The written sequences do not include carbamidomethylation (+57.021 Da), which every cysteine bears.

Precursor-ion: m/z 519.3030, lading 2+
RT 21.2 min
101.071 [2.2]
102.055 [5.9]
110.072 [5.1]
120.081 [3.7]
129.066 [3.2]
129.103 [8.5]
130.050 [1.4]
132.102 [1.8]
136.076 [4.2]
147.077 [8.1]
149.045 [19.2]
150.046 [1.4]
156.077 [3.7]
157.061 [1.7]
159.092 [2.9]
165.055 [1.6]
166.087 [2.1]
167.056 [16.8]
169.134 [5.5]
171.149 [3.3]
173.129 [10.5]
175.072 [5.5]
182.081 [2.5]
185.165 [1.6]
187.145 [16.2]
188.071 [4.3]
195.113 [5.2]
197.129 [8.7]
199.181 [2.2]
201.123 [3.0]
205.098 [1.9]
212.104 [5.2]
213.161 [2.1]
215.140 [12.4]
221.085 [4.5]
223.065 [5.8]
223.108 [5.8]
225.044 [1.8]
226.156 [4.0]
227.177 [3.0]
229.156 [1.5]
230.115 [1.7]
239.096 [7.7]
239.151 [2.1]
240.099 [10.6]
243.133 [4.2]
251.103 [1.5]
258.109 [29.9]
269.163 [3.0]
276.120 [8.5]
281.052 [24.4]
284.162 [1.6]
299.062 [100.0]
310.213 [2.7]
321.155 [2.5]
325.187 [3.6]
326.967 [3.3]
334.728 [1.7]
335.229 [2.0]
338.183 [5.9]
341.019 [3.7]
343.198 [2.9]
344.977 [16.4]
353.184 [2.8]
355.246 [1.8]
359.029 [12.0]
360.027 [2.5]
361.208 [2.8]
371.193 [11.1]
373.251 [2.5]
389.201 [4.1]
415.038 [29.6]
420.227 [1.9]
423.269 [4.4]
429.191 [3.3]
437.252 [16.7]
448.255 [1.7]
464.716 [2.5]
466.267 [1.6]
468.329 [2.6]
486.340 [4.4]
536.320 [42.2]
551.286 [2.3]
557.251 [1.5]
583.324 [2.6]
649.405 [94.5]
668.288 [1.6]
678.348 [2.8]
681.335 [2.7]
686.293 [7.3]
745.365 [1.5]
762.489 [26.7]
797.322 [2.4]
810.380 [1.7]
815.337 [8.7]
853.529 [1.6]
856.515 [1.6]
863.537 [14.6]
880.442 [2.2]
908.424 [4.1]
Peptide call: SSTILVVRY
Probability: 99%
PTMs: none
Molecular formula: C47H80N12O14
Precursor mass error: -0.2 ppm
Explained intensity: 37%
Cleavages seen: 7 of 8
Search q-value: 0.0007
Peak assignments: imm. Y (136.076) | a2 (147.077) | b2-H2O (157.061) | b2 (175.072) | y1 (182.081) | b3-H2O (258.109) | b3 (276.120) | y2-NH3 (321.155) | y2 (338.183) | internal VVR (355.246) | a4 (361.208) | b4-H2O (371.193) | b4 (389.201) | y3-NH3 (420.227) | y7-H2O^2+ (423.269) | y3 (437.252) | internal LVVR (468.329) | y4 (536.320) | y5 (649.405) | y6 (762.489) | y7 (863.537)

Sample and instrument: Organism: Homo sapiens. Conditions of this sample: material: sperm; extract: acid-extracted protamines, gel bands of protamine 1 and 2. Protease for the digest: chymotrypsin. Spectrometer: Orbitrap Fusion Lumos.